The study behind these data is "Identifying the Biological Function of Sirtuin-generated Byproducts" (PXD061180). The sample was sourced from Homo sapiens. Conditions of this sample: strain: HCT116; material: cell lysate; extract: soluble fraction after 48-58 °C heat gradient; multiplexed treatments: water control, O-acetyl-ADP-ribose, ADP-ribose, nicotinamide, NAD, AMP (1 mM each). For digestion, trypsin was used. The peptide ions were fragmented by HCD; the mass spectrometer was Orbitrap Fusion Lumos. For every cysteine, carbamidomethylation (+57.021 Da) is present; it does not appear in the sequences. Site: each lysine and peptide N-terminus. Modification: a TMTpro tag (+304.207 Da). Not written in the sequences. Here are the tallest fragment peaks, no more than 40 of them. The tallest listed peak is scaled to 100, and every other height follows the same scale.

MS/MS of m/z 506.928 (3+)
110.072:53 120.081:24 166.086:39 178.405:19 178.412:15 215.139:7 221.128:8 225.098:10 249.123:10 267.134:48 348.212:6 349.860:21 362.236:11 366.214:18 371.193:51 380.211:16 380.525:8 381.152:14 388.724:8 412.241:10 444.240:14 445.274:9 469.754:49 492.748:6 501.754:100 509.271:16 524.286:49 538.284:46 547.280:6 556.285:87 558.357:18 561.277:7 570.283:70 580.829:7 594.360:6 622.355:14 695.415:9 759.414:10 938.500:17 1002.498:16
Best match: GM(ox)LHQDHITF
How sure: near certain
Molecular formula: C61[13C]7H104N16[15N]2O19S | Monoisotopic mass: 1517.7621 Da | Intensity explained: 54% | Taxon: Homo sapiens | Termini: one end was not made by the enzyme | Order not shown by the fragments: none
Fragment matches: 110.072: Imm-H, 120.081: Imm-F, 166.086: y1, 215.139: IT internal, 249.123: y2-H2O, 267.134: y2, 362.236: b1, 381.152: HQD internal, 444.240: b5(2+), 445.274: b2-CH4SO, 492.748: b6-H2O(2+), 501.754: b6(2+), 509.271: b2, 558.357: b3-CH4SO, 561.277: b7-H2O(2+), 570.283: b7(2+), 594.360: a3, 622.355: b3, 695.415: b4-CH4SO, 759.414: b4, 938.500: b6-CH4SO, 1002.498: b6